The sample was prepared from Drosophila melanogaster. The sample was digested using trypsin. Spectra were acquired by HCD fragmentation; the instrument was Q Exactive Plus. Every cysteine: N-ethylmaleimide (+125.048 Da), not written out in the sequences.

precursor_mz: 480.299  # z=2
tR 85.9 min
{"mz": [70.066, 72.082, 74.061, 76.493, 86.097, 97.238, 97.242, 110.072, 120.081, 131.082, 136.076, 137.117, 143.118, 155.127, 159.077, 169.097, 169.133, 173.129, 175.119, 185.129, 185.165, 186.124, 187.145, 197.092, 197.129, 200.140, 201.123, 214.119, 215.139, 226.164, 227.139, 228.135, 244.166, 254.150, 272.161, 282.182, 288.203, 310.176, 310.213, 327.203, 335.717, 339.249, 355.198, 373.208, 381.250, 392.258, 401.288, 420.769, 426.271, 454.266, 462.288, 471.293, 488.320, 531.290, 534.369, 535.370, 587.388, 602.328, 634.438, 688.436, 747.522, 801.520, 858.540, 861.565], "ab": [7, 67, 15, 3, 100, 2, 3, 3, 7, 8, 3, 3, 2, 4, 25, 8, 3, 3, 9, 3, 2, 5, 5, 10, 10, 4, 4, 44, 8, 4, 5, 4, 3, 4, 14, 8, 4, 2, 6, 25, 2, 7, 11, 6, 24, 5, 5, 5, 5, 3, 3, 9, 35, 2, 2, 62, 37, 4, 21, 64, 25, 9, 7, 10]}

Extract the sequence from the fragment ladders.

Neutral mass 958.583 Da (precursor m/z 480.299, 2+).

Start at 19.018 (water plus a proton) and follow the y series from the C-terminus:
y1 175.119: +156.101 = R
y2 288.203: +113.084 = L/I
y3 401.288: +113.085 = L/I
y4 488.320: +87.032 = S
y5 587.388: +99.068 = V
y6 688.436: +101.048 = T
y7 801.520: +113.084 = L/I
y8 858.540: +57.020 = G
The whole peptide (MH+) lies 101.05 above the last y ion, matching T

Start at 1.007 (a proton) and follow the b series from the N-terminus:
b2 159.077: +158.070 = a gap that may be A + S, or G + T (this step gives no order)
b3 272.161: +113.084 = L/I
b4 373.208: +101.047 = T

This spectrum was matched to TGLTVSLIR, which has a computed mass of 958.581 Da. Note that the steps do not separate L from I.

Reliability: 99%
Ion assignments: 72.082 V immonium, 74.061 a1, 86.097 L/I immonium, 131.082 a2, 159.077 b2, 173.129 internal-TV-CO, 175.119 y1, 187.145 internal-LT-CO, 197.129 internal-LT-H2O, 201.123 internal-TV, 215.139 internal-LT, 244.166 a3, 254.150 b3-H2O, 272.161 b3, 288.203 y2, 335.717 y6-H2O 2+, 355.198 b4-H2O, 373.208 b4, 392.258 y7-H2O 2+, 401.288 y3, 420.769 y8-H2O 2+, 454.266 b5-H2O, 471.293 p-H2O 2+, 488.320 y4, 587.388 y5, 688.436 y6, 801.520 y7, 858.540 y8